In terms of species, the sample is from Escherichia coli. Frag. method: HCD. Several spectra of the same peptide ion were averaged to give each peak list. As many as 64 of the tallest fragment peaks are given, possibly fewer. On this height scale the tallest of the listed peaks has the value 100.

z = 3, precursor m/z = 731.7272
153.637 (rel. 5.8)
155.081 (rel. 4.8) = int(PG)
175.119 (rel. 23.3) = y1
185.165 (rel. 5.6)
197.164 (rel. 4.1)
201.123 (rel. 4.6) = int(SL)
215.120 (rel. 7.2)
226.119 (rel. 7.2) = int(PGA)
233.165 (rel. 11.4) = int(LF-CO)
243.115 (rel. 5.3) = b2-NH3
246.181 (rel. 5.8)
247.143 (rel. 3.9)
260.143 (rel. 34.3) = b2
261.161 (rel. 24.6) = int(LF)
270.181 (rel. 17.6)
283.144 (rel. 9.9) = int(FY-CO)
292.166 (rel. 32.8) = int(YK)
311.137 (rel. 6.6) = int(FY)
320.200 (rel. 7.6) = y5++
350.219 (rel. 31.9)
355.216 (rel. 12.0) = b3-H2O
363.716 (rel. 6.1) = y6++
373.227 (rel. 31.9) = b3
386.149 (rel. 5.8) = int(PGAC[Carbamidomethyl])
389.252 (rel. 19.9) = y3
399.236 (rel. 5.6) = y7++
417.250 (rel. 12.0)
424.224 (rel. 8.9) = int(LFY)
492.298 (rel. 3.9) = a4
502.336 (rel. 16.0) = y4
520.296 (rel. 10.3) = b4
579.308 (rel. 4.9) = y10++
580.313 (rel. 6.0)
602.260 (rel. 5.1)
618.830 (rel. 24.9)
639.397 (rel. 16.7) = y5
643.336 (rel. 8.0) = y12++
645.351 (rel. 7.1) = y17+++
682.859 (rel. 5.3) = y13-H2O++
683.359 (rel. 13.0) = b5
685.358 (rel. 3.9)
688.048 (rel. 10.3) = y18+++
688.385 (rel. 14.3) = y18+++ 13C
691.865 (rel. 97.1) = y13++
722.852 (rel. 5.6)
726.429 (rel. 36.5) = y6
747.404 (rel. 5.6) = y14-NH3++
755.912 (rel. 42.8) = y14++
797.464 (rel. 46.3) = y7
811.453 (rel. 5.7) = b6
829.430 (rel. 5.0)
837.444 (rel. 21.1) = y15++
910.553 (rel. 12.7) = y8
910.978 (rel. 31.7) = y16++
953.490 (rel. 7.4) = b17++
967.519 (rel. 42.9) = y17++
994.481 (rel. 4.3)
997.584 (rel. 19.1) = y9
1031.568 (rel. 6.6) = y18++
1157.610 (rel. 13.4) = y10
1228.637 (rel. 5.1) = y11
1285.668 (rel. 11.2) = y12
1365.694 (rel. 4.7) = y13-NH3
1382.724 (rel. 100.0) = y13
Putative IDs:
1. MKLFYKPGAC[Carbamidomethyl]SLASHITLR, 0.99
Molecular formula: C99H161N27O25S2 | Backbone bonds with an ion: 18 of 18 | Order taken from the database: none